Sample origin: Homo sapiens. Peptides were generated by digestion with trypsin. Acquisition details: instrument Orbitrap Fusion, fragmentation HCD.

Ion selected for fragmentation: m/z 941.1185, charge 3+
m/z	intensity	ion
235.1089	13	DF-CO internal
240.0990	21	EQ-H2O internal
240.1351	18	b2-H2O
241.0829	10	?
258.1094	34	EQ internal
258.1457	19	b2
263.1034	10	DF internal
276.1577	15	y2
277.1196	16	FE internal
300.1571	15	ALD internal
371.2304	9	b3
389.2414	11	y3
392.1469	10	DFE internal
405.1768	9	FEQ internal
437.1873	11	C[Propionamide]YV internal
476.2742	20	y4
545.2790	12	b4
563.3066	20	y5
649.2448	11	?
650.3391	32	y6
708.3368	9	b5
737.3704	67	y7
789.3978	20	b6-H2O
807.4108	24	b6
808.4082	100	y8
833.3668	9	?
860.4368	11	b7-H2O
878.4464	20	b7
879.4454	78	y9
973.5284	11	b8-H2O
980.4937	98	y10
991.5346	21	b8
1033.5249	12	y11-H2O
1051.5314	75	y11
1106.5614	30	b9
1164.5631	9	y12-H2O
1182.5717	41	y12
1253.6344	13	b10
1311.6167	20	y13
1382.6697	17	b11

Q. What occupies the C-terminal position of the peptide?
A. Lysine, i.e. K.

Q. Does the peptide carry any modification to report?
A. Modified: yes (propionamide on C4).

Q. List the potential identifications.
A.
* EKLC[Propionamide]YVALDFEQEMATAASSSSLEK (prob. 99%)